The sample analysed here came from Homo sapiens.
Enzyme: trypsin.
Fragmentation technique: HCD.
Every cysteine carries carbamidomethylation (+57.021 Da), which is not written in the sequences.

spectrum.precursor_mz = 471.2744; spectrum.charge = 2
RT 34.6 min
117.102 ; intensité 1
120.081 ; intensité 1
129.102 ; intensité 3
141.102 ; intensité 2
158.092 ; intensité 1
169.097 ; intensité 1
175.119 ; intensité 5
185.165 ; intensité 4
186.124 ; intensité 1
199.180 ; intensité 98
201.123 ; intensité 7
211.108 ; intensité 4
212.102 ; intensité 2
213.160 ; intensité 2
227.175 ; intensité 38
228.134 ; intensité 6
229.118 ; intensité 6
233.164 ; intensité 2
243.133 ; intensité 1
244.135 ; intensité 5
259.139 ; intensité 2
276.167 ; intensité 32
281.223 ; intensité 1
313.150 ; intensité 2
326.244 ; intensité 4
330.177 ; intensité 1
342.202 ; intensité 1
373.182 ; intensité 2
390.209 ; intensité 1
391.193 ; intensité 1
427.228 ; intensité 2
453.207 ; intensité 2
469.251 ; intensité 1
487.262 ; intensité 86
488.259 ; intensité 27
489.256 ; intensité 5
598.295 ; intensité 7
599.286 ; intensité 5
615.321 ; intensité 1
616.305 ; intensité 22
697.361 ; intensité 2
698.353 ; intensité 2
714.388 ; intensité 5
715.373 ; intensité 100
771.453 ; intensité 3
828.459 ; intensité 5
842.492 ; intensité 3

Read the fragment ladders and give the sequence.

Neutral precursor mass: 940.534 Da, from m/z 471.2744 at charge 2+.

y ladder as read from the C-terminus, with water plus a proton (19.018) as the base:
y1 175.119: +156.101 = R
y2 276.167: +101.048 = T
y3 390.209: +114.042 = N
y4 487.262: +97.053 = P
y5 616.305: +129.043 = tentatively E
y6 715.373: +99.068 = V
y7 828.459: +113.086 = L/I
Gap from the last y ion to MH+: 113.08 = L/I

b ladder from the N-terminus, baseline proton = 1.007:
b2 227.175: +226.168 = tentatively L/I + L/I
b3 326.244: +99.069 = V

These steps get as far as LLV<129.043>PNTR, leaving the gaps open. Mass does not tell L from I, so L stands for either.

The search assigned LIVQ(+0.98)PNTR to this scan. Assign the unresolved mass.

129.043: Q(+0.98), 129.043 by calculation
Its calculated mass is 940.534 Da, and the precursor gives 940.534.

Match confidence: 99%
Assignments:
y6+ 715.37
a2+ 199.18
y4+ 487.26
b2+ 227.18
y2+ 276.17
y5+ 616.31
int VQ(+0.98)-CO 201.12
y5-H2O+ 598.30
int VQ(+0.98) 229.12
y1+ 175.12
y4++ 244.14
y7+ 828.46
int IV-CO 185.17
b3+ 326.24
y3-NH3+ 373.18
y2-NH3+ 259.14
int PNT 313.15
int IV 213.16
int PN 212.10
y6-NH3+ 698.35
y6-H2O+ 697.36
y4-H2O+ 469.25
y3+ 390.21
int IVQ(+0.98) 342.20
y1-NH3+ 158.09